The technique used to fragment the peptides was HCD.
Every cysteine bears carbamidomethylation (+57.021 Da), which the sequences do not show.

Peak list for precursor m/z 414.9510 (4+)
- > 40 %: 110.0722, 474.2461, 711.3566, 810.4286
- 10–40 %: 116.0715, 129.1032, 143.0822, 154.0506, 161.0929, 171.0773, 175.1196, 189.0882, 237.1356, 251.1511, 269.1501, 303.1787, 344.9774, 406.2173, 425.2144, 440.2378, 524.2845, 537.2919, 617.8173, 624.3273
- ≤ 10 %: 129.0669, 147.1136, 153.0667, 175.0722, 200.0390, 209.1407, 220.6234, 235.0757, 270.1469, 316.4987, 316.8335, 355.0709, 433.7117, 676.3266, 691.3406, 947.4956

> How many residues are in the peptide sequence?
15 residues.

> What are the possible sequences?
TSSM(+15.99)SSLHVSSPHQR
Confidence: 99%

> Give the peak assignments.
175.1196 [y1], 303.1787 [y2], 440.2378 [y3], 220.6234 [y3^2+], 537.2919 [y4], 269.1501 [y4^2+], 624.3273 [y5], 711.3566 [y6], 810.4286 [y7], 947.4956 [y8], 474.2461 [y8^2+], 316.4987 [y8^3+], 617.8173 [y11^2+], 691.3406 [y12^2+], 189.0882 [b2], 171.0773 [b2-18], 161.0929 [a2], 175.0722 [SS internal], 209.1407 [HV-28 internal], 235.0757 [SM(+15.99) internal], 237.1356 [HV internal], 251.1511 [LH internal], 425.2144 [SSLH internal], 110.0722 [immonium H], 316.8335 [y8^3+ iso1]

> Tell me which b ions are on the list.
b2.

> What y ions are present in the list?
y1, y2, y3, y4, y5, y6, y7, y8, y11 and y12.

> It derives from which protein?
Popeye domain-containing protein 1 (POPDC1, Q8NE79), residues 313 to 327.

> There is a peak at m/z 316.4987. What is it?
The m/z 316.4987 peak is y8^3+, meaning the last 8 residues (HVSSPHQR), charge 3+.